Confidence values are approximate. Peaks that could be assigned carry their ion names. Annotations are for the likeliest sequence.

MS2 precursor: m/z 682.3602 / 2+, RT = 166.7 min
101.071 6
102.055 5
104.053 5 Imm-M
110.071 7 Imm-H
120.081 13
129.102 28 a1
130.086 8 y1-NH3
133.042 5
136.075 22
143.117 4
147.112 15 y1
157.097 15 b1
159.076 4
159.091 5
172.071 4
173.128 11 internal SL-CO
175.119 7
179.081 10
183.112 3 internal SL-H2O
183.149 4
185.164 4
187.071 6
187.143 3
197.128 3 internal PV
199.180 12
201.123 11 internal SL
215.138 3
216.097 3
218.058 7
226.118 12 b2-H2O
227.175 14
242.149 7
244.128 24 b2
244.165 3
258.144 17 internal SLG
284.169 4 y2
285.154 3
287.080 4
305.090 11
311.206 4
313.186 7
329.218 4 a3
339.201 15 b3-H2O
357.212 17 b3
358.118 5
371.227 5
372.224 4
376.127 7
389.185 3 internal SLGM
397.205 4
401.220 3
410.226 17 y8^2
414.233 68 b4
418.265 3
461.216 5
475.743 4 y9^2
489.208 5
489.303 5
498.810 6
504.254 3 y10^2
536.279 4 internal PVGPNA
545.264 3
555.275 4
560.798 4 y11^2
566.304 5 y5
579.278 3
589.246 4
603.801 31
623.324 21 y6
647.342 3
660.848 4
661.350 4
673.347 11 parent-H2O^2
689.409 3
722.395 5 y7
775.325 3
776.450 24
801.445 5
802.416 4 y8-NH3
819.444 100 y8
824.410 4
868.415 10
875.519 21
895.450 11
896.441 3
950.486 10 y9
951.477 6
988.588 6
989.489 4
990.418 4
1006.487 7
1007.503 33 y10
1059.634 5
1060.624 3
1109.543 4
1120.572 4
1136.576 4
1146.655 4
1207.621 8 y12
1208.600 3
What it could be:
  [+43.0058]-ISLGMPVGPNAHK - 99%
Chemical formula: C59H98N18O17S; Calculated monoisotopic mass: 1362.7078 Da; Mass error: -1.4 ppm; Explained intensity: 54%; Bond coverage: 10 of 12; Taxon: Homo sapiens; Precursor neutral mass: 1362.706 Da

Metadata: Species: Homo sapiens. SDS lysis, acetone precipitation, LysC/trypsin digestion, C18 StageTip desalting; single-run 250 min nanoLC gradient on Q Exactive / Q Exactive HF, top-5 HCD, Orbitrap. Sample conditions: material: cell line; strain: 59M. The digesting enzyme was trypsin. Ions fragmented via HCD.